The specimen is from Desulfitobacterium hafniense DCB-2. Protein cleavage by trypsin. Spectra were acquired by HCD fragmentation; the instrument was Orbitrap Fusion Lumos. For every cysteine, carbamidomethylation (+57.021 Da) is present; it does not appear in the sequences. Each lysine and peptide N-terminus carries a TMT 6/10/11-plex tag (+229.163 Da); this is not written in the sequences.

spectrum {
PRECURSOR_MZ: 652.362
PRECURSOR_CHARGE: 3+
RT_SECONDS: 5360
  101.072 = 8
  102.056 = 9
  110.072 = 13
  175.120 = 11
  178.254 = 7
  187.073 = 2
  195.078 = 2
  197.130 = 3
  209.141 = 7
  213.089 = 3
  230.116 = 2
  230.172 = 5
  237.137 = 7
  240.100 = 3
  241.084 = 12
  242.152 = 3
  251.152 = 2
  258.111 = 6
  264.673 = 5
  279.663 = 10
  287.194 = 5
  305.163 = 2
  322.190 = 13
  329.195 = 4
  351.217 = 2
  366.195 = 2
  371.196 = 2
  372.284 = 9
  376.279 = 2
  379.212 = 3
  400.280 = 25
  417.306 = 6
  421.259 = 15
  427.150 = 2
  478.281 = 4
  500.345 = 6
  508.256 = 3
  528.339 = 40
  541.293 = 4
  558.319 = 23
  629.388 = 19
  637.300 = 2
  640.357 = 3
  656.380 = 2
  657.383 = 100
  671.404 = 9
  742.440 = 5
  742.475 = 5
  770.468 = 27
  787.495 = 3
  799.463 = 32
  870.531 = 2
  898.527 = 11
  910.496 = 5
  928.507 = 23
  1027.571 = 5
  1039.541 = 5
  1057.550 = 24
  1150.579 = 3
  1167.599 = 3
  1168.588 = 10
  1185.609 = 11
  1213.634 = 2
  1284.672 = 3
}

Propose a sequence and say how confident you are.
GIQELQEEGAIHVFR
Match probability: 99%

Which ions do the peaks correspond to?
101.072 [imm Q], 102.056 [imm E], 110.072 [imm H], 175.120 [y1+], 187.073 [int. EG], 209.141 [int. HV-CO], 230.116 [int. QE-CO], 230.172 [intact tag], 237.137 [int. HV], 240.100 [int. QE-H2O], 242.152 [int. IQ], 251.152 [int. IH], 258.111 [int. QE], 279.663 [y4++], 287.194 [b1+], 305.163 [y2-NH3+], 322.190 [y2+], 371.196 [int. IQE], 372.284 [a2+], 379.212 [int. GAIH], 400.280 [b2+], 421.259 [y3+], 500.345 [a3+], 528.339 [b3+], 541.293 [y4-NH3+], 558.319 [y4+], 629.388 [a4+], 640.357 [b4-NH3+], 657.383 [b4+], 671.404 [y5+], 742.440 [y6+], 742.475 [a5+], 770.468 [b5+], 799.463 [y7+], 870.531 [a6+], 898.527 [b6+], 910.496 [y8-H2O+], 928.507 [y8+], 1027.571 [b7+], 1039.541 [y9-H2O+], 1057.550 [y9+], 1167.599 [y10-H2O+], 1168.588 [y10-NH3+], 1185.609 [y10+], 1213.634 [b9+], 1284.672 [b10+]

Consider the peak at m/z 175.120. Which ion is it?
m/z 175.120 is due to y1+, that is, the last residue (R), charge 1+.

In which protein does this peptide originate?
Peptide chain release factor 3 (prfC, B8G1M0), residues 414 to 428.